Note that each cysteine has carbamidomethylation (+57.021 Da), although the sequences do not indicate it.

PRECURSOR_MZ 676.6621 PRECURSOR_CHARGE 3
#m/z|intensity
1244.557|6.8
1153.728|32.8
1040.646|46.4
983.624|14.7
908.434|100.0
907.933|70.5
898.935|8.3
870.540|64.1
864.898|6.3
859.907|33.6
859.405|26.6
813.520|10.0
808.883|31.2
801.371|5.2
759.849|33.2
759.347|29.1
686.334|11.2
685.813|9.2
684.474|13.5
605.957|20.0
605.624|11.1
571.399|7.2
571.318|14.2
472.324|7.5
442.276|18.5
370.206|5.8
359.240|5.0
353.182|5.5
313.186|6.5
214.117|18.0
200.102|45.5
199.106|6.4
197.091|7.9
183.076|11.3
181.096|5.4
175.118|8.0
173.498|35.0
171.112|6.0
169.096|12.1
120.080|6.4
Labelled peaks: {"y1": 175.118, "y4": 442.276, "y5": 571.318, "y7": 801.371, "y12^2": 685.813, "y13^2": 759.347, "y14^2": 808.883, "y15^2": 859.405, "y16^2": 907.933, "y16^3": 605.624, "b2": 214.117, "y16-H2O^2": 898.935, "b2-NH3": 197.091, "immonium F": 120.080, "y16^3 M+1": 605.957, "y13^2 M+1": 759.849, "y15^2 M+1": 859.907, "y16^2 M+1": 908.434}
Leading candidate: VNPTVFFDITADDEPLGR plus a sodium ion in place of a proton (+21.982 Da), site not determined
Certainty: probable, 90%
Protein: Peptidyl-prolyl cis-trans isomerase A (Ppia, P17742) | Location: 2-19 | Organism: Mus musculus | Observed mass: 2026.964 Da

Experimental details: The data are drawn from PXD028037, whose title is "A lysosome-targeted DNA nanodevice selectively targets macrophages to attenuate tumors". The sample was obtained from Mus musculus. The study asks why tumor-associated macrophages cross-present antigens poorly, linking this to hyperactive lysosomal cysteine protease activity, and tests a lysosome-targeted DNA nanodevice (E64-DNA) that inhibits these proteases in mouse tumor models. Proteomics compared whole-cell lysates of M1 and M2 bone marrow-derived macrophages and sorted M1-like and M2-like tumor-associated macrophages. Proteolytic enzyme: trypsin. Precursors were fragmented using HCD; instrument: Orbitrap Fusion Lumos.